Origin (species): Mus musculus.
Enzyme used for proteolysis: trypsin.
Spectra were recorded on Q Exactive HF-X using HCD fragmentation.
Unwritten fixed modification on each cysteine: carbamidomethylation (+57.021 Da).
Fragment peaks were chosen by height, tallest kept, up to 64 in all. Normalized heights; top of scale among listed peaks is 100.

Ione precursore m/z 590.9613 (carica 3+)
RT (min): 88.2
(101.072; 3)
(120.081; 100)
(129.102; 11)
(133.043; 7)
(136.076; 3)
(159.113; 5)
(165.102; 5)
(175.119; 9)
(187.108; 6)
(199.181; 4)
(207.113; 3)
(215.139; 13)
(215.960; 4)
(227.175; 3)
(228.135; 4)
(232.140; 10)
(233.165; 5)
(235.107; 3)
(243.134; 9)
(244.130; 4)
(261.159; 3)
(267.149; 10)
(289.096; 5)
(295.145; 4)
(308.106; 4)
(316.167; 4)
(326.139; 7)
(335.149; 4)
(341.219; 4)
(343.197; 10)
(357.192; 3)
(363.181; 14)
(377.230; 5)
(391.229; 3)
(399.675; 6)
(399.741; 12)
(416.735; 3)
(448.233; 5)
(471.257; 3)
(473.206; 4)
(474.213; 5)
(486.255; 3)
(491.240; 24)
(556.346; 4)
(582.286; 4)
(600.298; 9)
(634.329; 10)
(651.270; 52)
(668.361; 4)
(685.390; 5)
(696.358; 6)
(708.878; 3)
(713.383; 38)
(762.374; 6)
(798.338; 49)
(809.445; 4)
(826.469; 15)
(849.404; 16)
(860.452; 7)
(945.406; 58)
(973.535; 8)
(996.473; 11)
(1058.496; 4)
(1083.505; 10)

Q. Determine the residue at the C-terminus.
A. R = arginine.

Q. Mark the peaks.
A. 101.072 = immonium Q | 120.081 = immonium F | 133.043 = immonium C(cam) | 175.119 = y1 | 199.181 = LI-CO internal | 215.139 = a2 | 227.175 = LI internal | 228.135 = NL internal | 232.140 = y2 | 233.165 = IF-CO internal | 243.134 = b2 | 244.130 = DK internal | 261.159 = IF internal | 267.149 = FF-CO internal | 289.096 = CQ internal | 295.145 = FF internal | 308.106 = FC internal | 326.139 = y5^2 | 341.219 = NLI internal | 357.192 = b6^2 | 363.181 = y3 | 399.675 = y6^2 | 471.257 = DKNL internal | 473.206 = y7^2 | 474.213 = y4-NH3 | 486.255 = b4 | 491.240 = y4 | 582.286 = b5-H2O | 600.298 = b5 | 651.270 = y5 | 685.390 = a6 | 696.358 = b6-NH3 | 713.383 = b6 | 798.338 = y6 | 809.445 = b7-NH3 | 826.469 = b7 | 945.406 = y7 | 973.535 = b8 | 1058.496 = y8

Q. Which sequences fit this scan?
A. LEDKNLIFFCQMGR
Conf.: very strong
Further peaks fit a co-eluting peptide: VSFSQWLCR/2 at m/z 591.79, with 187.108 = b2 | 335.149 = y2 | 448.233 = y3 | 762.374 = y5 | 849.404 = y6 | 996.473 = y7 | 1083.505 = y8